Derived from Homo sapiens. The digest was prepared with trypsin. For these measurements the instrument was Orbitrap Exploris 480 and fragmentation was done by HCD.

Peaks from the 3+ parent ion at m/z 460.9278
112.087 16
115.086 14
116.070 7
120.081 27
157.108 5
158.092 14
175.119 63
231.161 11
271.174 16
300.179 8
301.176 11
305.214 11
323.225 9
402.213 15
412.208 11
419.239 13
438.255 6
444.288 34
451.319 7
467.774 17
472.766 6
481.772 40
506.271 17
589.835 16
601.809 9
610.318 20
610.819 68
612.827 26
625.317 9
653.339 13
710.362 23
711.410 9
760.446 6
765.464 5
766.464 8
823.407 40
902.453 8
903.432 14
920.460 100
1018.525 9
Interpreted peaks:
ion	m/z
y1+	175.119
y3+	419.239
y4+	506.271
b5++	438.255
b6++	481.772
y1-H2O+	157.108
y1-NH3+	158.092
y3-NH3+	402.213
b4-H2O+	760.446
b6-H2O++	472.766
immonium R-NH3	112.087
immonium F	120.081
intact tag	305.214
Candidate: [TMTpro]-AVRM[Oxidation]PSPFR
Estimated confidence: probable, 90%
Other contenders: -
Theoretical neutral mass: 1379.7668 Da; Mass error: -3.8 ppm; Matched intensity: 31%; Backbone bonds with an ion: 3 of 8; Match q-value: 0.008; From protein: Protein ITPRID2 (ITPRID2, P28290); Residues whose order the peaks leave open: A1-P5, P7-F8